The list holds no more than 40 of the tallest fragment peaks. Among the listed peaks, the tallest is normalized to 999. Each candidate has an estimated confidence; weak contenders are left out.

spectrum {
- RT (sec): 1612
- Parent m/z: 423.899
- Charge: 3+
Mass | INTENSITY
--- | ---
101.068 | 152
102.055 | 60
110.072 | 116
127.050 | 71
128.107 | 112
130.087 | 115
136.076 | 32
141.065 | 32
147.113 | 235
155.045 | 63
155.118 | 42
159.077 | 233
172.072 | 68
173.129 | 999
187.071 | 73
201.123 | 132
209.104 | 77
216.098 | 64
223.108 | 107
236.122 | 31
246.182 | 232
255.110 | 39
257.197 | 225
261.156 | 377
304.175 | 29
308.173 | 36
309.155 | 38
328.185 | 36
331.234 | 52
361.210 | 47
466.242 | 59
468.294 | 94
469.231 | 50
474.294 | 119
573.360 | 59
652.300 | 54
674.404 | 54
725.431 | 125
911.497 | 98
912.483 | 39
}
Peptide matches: {"TVSAGEGTVHALK": "firm, 99%"}
Molecular formula: C54H92N16O19 | Calculated mass: 1268.6725 Da | Cleavages seen: 6 of 12 | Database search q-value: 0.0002 | Observed mass: 1268.675 Da | Order not shown by the fragments: T1-V2, S3-A4, G5-E6, G7-V9, A11-L12
Peak labels: 173.129 is a2 | 147.113 is y1 | 159.077 is internal SA | 201.123 is b2 | 725.431 is y7 | 110.072 is immonium H | 130.087 is y1-NH3 | 911.497 is y9 | 468.294 is y4 | 209.104 is internal HA | 187.071 is internal GE | 216.098 is internal SAG | 102.055 is immonium E | 331.234 is y3 | 308.173 is internal VHA | 141.065 is internal SA-H2O

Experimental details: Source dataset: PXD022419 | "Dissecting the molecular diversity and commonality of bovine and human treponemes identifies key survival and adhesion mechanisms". Recorded for this sample: organism: Treponema pedis; material: cell pellet. Enzymatic digestion was performed using trypsin. The mass spectrometer used for acquisition was Q Exactive.